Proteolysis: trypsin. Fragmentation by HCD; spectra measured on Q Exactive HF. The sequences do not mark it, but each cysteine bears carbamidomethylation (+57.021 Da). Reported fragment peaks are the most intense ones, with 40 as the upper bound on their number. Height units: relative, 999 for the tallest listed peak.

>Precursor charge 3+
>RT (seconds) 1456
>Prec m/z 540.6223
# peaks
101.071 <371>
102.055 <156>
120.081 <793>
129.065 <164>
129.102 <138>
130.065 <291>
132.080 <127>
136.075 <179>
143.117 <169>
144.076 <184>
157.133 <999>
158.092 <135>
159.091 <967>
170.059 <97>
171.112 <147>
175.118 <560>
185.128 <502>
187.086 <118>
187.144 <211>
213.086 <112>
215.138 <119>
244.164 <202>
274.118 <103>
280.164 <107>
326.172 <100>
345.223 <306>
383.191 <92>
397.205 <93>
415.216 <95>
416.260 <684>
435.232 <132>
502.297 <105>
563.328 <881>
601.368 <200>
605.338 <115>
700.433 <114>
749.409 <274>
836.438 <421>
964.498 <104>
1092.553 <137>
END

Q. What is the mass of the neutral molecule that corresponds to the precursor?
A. 1618.845 Da; that is (m/z − 1.00728) times 3.

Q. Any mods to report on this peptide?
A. Nope.

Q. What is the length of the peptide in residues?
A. Its length is 15 residues.

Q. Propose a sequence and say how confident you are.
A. ALETLGAQSWFAGLR - 0.99

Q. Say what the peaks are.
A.
- 175.118: y1
- 345.223: y3
- 416.260: y4
- 563.328: y5
- 749.409: y6
- 836.438: y7
- 964.498: y8
- 1092.553: y10
- 185.128: b2
- 415.216: b4
- 158.092: y1-NH3
- 397.205: b4-H2O
- 157.133: a2
- 129.065: int. GA
- 143.117: int. LG-CO
- 171.112: int. LG
- 187.144: int. TL-CO
- 215.138: int. TL
- 274.118: int. SW
- 101.071: immonium Q
- 102.055: immonium E
- 120.081: immonium F
- 159.091: immonium W

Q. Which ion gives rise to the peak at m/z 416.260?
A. The peak at m/z 416.260 is the ion y4, which here means the last 4 residues (AGLR), charge 1+.

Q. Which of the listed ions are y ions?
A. y1, y3, y4, y5, y6, y7, y8 and y10.

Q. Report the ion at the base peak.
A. Ion: a2. m/z: 157.133. Corresponds to the first 2 residues (AL), charge 1+, minus CO.

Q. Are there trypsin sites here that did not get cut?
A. Missed cleavages: none.